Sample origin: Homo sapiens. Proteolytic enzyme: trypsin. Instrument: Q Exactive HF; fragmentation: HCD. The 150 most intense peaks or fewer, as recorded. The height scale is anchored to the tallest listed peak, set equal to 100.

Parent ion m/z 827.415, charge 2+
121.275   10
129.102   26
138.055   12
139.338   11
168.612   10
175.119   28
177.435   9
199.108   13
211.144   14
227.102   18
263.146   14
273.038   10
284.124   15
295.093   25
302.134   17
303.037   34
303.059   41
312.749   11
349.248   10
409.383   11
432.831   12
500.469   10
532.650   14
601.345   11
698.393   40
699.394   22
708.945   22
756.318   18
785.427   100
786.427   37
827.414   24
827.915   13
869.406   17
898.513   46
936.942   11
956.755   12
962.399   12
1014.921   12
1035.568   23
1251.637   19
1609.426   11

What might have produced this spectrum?
DSVTTDHISPAGNIAR
Confidence: firm

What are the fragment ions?
ion	m/z
y1	175.12
y6	601.35
y7	698.39
y8	785.43
y9	898.51
y10	1035.57
y12	1251.64
b3	302.13
b7	756.32
b8	869.41
b3-H2O	284.12
p 2+	827.41
y7 13C	699.39
y8 13C	786.43
p 2+ 13C	827.92

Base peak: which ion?
That peak, m/z 785.427, is y8: the last 8 residues (SPAGNIAR), charge 1+.

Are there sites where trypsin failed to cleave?
It has none.